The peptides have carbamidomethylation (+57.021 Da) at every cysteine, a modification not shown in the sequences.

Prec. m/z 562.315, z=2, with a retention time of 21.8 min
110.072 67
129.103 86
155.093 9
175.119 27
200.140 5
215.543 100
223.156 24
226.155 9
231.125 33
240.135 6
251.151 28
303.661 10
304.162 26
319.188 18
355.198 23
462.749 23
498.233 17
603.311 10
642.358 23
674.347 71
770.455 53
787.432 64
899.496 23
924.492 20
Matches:
#1 AKHLAAVEER (prob. 0.99)
Modifications: none
Explained intensity: 50%
Backbone bonds with an ion: 6 of 9
Measured neutral mass: 1122.615 Da
Order taken from the database: A1-K2, A6-E8
Fragment assignments:
y6	674.347
imm H	110.072
y7	787.432
int. HL	251.151
y1	175.119
y2	304.162
int. HL-CO	223.156
y8²⁺	462.749
y8	924.492
b3-H2O	319.188
y5	603.311
b2	200.140

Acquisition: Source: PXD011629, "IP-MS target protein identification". Sample details: material: SDS-PAGE gel band of immunoprecipitate; treatment: immunoprecipitation with monoclonal antibody; extract: antibody pull-down, in-gel digest. Enzyme: trypsin. Fragmentation type: HCD.